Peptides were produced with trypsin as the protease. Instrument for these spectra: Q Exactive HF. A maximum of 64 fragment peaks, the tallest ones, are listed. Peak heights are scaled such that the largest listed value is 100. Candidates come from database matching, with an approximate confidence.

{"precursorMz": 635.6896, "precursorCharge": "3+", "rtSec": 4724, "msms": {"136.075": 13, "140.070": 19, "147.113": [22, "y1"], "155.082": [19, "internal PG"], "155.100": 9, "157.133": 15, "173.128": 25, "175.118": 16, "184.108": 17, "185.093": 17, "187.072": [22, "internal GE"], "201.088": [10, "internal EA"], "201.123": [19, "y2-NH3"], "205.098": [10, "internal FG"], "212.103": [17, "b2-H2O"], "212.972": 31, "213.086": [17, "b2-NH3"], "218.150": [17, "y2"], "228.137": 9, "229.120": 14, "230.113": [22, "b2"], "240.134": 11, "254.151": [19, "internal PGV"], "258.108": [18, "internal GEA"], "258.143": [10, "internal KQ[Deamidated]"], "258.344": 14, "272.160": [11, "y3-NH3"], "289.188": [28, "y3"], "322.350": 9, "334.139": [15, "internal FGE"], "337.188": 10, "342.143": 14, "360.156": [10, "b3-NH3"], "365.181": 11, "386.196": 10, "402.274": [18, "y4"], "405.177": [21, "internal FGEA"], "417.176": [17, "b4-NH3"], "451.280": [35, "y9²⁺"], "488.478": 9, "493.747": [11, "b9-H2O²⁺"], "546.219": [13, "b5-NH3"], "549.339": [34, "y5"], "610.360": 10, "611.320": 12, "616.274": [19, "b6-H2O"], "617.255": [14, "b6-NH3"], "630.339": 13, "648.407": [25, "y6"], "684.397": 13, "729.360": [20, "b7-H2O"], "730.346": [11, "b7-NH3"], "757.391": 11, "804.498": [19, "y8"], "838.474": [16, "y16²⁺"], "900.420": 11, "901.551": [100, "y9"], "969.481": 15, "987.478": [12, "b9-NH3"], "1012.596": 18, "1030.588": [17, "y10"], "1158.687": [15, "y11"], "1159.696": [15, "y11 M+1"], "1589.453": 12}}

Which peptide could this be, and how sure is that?
QTFGEAIKQ[Deamidated]PGVVFIAAK, 98%

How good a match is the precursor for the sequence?
The calculated m/z equals 635.6875; accordingly, the error equals +3.3 ppm.

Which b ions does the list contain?
b2.

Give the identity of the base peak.
The ion y9 gives the peak at m/z 901.551; it corresponds to the last 9 residues (PGVVFIAAK), charge 1+.